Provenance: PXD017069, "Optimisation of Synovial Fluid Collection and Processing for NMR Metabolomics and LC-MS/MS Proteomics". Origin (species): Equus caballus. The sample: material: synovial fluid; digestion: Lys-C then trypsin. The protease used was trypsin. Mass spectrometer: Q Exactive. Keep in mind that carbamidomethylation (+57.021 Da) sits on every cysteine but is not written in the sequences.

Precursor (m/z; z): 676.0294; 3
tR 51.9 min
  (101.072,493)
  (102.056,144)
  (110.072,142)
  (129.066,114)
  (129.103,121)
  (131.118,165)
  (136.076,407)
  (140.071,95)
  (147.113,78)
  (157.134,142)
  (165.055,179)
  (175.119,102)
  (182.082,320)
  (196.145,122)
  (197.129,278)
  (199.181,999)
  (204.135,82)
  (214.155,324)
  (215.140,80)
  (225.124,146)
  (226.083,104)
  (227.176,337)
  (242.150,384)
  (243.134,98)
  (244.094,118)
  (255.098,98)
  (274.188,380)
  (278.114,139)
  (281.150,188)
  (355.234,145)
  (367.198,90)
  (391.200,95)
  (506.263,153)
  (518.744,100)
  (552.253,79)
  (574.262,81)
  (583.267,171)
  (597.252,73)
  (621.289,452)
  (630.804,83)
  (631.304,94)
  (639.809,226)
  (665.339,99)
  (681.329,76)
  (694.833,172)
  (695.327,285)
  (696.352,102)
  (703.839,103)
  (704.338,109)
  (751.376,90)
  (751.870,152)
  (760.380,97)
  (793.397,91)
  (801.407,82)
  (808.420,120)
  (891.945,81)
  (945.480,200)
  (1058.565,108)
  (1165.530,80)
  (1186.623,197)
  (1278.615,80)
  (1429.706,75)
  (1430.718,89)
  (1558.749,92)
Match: ILQIENEGAIHREEIVY
Probability correct: 0.99
Formula: C90H144N24O29
Theoretical neutral mass: 2025.0531 Da
Mass error: +6.5 ppm
Bonds covered: 10 of 16
Organism: Equus caballus
Precursor neutral mass: 2025.066 Da
Termini: one end was not made by the enzyme
Stretches of unproven order: N6-E7, G8-A9, R12-I15
Fragment annotation: immonium Q 101.072, immonium E 102.056, immonium H 110.072, immonium Y 136.076, y1 182.082, a2 199.181, b2 227.176, int. GAI 242.150, y2 281.150, b3 355.234, int. HREE 552.253, y6 808.420, y15-NH3^2+ 891.945, y7 945.480, y8 1058.565, y10 1186.623, y12 1429.706, y12 isotope 1430.718, y13 1558.749